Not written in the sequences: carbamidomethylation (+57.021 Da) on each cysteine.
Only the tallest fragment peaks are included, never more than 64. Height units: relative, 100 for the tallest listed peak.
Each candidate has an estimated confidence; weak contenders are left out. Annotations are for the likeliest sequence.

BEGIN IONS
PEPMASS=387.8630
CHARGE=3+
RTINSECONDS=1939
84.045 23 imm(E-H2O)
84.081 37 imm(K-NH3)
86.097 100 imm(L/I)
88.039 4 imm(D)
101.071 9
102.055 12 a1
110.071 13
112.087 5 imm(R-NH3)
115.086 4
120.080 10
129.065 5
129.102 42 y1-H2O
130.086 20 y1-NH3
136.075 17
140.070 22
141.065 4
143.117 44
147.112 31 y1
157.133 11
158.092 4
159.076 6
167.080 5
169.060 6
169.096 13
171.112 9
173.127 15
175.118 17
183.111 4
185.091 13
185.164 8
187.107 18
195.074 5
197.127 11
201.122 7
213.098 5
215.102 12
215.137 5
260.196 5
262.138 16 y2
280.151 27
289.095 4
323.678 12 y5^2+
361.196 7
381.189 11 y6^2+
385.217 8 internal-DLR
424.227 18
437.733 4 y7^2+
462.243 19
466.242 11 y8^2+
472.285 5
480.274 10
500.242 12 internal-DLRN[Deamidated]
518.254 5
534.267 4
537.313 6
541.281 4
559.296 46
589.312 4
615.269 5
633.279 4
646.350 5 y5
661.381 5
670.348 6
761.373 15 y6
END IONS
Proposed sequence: ETGIDLRN[Deamidated]DK
Match confidence: 98%
Lower-ranked matches: none found
PTMs: deamidation on N8 | Theoretical neutral mass: 1160.5673 Da | Precursor error: -0.1 ppm | Explained intensity: 43% | Bond coverage: 6 of 9

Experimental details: The digesting enzyme was trypsin. MS/MS on Q Exactive Plus, fragmentation by HCD.